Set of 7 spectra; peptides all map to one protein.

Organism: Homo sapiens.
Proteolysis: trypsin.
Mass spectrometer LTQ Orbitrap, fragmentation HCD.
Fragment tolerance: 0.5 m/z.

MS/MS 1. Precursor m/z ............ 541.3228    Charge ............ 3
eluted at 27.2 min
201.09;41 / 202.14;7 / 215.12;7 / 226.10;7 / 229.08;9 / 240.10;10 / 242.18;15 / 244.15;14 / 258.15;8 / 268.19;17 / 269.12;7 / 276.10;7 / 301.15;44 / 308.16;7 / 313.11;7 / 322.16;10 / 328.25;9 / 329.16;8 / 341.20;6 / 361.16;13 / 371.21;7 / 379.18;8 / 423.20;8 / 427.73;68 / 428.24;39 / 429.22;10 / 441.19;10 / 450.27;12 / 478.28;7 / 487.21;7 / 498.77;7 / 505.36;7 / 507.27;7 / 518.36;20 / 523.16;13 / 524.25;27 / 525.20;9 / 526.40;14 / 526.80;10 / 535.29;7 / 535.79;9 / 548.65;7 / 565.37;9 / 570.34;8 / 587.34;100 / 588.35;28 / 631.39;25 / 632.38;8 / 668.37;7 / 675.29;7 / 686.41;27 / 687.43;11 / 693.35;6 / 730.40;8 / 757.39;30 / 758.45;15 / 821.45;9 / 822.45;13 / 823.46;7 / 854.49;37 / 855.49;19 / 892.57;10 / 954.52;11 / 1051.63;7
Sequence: RLTFLVAQKDFRK
Assignment confidence: 99%
Fragment assignments: y3 450.27 | y4 565.37 | y5 693.35 | y6 821.45 | y7 892.57 | b3 371.21 | b4 518.36 | b5 631.39 | b6 730.40 | b10^2 587.34 | a2 242.18 | b5 iso1 632.38

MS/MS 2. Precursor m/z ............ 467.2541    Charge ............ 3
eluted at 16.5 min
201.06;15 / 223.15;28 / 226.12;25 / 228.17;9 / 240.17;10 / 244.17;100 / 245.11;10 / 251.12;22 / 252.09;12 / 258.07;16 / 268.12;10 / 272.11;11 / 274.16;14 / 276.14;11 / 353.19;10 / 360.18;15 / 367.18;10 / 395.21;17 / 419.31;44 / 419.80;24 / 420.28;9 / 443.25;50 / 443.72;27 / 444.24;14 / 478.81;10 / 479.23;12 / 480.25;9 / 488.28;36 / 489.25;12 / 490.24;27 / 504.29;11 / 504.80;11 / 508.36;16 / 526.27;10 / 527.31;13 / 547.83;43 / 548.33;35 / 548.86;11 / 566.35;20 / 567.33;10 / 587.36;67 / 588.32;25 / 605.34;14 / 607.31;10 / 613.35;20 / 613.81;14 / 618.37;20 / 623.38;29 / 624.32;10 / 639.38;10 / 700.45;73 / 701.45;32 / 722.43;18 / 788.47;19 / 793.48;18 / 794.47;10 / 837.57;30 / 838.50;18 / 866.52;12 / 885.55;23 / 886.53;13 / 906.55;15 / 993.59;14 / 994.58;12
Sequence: SSMSGLHLVKQGR
Assignment confidence: 99%
Fragment assignments: y3 360.18 | y4 488.28 | y5 587.36 | y6 700.45 | y7 837.57 | y7^2 419.31 | y9^2 504.80 | y10^2 547.83 | y11^2 or b12^2 613.35 | y4 iso1 489.25 | y5 iso1 588.32 | y6 iso1 701.45 | y7 iso1 838.50

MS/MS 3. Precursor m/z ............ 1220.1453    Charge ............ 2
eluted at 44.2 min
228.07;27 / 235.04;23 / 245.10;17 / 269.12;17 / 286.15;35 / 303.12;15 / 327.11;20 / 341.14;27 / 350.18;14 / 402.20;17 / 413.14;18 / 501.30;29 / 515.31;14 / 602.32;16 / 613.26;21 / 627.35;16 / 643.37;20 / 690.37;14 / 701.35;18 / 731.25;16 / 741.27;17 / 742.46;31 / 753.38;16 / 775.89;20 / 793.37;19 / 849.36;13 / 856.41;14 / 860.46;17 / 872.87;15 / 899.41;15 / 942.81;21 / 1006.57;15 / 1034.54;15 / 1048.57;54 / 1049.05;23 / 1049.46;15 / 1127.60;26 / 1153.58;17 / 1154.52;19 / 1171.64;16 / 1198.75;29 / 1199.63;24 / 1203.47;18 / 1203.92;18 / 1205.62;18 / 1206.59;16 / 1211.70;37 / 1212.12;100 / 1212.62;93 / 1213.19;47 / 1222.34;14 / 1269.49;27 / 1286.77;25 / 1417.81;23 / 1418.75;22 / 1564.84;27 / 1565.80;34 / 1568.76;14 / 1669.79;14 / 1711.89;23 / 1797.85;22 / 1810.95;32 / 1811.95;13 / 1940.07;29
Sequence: KSEREVFFMNTQSIVQLVQR
Assignment confidence: 99%
Fragment assignments: y2 303.12 | y3 402.20 | y4 515.31 | y5 643.37 | y6 742.46 | y8 942.81 | y10 1171.64 | b4 501.30 | b9 1154.52 | y2-NH3 286.15 | y10-H2O 1153.58 | b3-H2O 327.11 | b5-NH3 613.26 | b8-NH3 1006.57 | a5 602.32 | a6 701.35 | a14 1669.79 | precursor-NH3^2 1212.12

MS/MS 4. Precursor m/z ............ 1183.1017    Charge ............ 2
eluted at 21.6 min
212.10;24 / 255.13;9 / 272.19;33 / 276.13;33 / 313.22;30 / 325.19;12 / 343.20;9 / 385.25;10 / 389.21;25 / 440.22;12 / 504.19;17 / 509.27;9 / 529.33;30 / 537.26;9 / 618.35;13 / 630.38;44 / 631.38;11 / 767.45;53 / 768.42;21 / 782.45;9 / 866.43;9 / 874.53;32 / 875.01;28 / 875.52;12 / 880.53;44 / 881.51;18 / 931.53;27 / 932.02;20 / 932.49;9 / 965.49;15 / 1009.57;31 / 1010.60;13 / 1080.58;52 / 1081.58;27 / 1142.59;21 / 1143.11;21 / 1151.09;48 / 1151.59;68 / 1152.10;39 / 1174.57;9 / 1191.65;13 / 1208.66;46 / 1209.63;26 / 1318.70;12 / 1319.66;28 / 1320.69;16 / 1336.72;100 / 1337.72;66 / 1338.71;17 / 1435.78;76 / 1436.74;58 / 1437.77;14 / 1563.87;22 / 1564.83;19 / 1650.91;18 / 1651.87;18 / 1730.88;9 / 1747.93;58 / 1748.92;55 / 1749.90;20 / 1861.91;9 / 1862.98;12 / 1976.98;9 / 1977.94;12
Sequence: M[+15.9949]QLDNPSKVQQAELHTGSLPR
Assignment confidence: 99%
Fragment assignments: y2 272.19 | y3 385.25 | y5 529.33 | y6 630.38 | y7 767.45 | y8 880.53 | y9 1009.57 | y10 1080.58 | y11 1208.66 | y12 1336.72 | y13 1435.78 | y14 1563.87 | y14^2 782.45 | y15 1650.91 | y16 1747.93 | y16^2 874.53 | y17 1861.91 | y17^2 931.53 | y18 1976.98 | b2 276.13 | b3 389.21 | b4 504.19 | b5 618.35 | y2-NH3 255.13 | y11-NH3 1191.65 | y12-H2O 1318.70 | y12-NH3 1319.66 | y16-NH3 1730.88 | y6 iso1 631.38 | y7 iso1 768.42 | y8 iso1 881.51 | y9 iso1 1010.60 | y10 iso1 1081.58 | y11 iso1 1209.63 | y12-NH3 iso1 1320.69 | y12 iso1 1337.72 | y13 iso1 1436.74 | y14 iso1 1564.83 | y15 iso1 1651.87 | y16 iso1 1748.92 | y17 iso1 1862.98 | y18 iso1 1977.94

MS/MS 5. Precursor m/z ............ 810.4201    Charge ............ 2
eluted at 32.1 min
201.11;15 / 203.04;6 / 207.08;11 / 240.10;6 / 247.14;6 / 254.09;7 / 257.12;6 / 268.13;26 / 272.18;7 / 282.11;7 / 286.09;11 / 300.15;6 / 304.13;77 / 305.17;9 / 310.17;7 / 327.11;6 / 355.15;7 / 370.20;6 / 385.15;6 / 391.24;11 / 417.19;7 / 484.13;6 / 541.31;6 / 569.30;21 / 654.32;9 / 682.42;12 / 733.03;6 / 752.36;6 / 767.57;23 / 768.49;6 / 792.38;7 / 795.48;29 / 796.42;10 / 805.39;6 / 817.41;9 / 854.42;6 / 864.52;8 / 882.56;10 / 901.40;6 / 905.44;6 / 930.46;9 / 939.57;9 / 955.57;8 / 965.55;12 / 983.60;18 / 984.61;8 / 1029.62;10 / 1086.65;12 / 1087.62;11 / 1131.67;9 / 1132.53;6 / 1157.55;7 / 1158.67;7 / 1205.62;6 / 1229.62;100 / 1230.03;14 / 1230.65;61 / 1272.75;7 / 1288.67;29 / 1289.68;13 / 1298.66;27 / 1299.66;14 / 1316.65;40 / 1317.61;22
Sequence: AEVIRILSTMDSPST
Assignment confidence: 99%
Fragment assignments: y2 207.08 | y3 304.13 | y4 391.24 | b2 201.11 | b3 300.15 | b5 569.30 | b6 682.42 | b7 795.48 | b8 882.56 | b9 983.60 | b11 1229.62 | b12 1316.65 | y3-H2O 286.09 | b3-H2O 282.11 | b8-H2O 864.52 | b9-H2O 965.55 | b12-H2O 1298.66 | a3 272.18 | a4 385.15 | a5 541.31 | a6 654.32 | a9 955.57 | a10 1086.65 | a12 1288.67 | b7 iso1 796.42 | b9 iso1 984.61 | b12 iso1 1317.61

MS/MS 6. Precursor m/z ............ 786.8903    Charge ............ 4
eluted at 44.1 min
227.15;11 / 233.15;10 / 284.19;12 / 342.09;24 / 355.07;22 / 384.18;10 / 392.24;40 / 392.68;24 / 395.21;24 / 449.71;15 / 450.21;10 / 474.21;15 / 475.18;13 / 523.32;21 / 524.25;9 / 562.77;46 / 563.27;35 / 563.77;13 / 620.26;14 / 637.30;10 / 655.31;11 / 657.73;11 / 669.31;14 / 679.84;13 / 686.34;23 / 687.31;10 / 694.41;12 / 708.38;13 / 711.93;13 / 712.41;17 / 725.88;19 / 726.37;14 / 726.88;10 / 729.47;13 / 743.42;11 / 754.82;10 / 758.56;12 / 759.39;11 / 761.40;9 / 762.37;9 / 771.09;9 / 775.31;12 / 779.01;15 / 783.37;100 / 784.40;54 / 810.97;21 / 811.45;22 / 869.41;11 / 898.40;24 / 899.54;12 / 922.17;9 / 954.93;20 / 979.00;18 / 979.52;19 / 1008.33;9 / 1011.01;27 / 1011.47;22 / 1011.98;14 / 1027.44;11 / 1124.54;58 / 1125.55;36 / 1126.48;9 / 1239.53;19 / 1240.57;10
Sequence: IGLAEEIRHM[+15.9949]FHVAWVDPEDPYKGYR
Assignment confidence: 98%
Fragment assignments: y3 395.21 | y4 523.32 | y5 686.34 | y6 783.37 | y6^2 392.24 | y7 898.40 | y7^2 449.71 | y8 1027.44 | y9 1124.54 | y9^2 562.77 | y10 1239.53 | y10^2 620.26 | b3 284.19 | b7 726.37 | b12^2 725.88 | b13^2 775.31 | b14^2 810.97 | b17^2 1011.01 | y5-NH3 669.31 | b7-H2O 708.38 | y4 iso1 524.25 | y5 iso1 687.31 | y6 iso1 784.40 | y7 iso1 899.54 | y9 iso1 1125.55 | y10 iso1 1240.57

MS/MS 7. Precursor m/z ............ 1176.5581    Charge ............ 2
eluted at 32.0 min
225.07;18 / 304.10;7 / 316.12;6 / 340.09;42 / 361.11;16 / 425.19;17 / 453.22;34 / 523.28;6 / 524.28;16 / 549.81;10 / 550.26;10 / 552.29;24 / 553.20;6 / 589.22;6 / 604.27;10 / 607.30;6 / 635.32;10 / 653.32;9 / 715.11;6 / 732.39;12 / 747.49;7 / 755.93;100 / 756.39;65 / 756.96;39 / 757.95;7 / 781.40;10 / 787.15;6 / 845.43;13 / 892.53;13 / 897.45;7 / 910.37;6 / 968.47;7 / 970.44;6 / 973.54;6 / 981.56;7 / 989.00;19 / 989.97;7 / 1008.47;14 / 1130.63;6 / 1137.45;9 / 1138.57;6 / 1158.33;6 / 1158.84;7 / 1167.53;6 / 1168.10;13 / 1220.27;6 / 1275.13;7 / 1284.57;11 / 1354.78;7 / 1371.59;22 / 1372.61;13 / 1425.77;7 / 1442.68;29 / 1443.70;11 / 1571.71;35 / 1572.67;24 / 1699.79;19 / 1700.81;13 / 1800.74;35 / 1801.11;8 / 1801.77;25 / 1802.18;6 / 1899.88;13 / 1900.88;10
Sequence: HSDLVTKEASFEYLQNEGER
Assignment confidence: 99%
Fragment assignments: y2 304.10 | y3 361.11 | y5 604.27 | y6 732.39 | y7 845.43 | y8 1008.47 | y9 1137.45 | y10 1284.57 | y11 1371.59 | y12 1442.68 | y13 1571.71 | y14 1699.79 | y15 1800.74 | y16 1899.88 | b2 225.07 | b3 340.09 | b4 453.22 | b5 552.29 | b6 653.32 | b7 781.40 | b8 910.37 | b9 981.56 | b6-H2O 635.32 | b8-H2O 892.53 | a4 425.19 | a5 524.28 | precursor-H2O^2 1167.53 | b5 iso1 553.20 | y9 iso1 1138.57 | y11 iso1 1372.61 | y12 iso1 1443.70 | y13 iso1 1572.67 | y14 iso1 1700.81 | y16 iso1 1900.88

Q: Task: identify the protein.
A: Acetyl-CoA carboxylase 1 (ACACA, Q13085).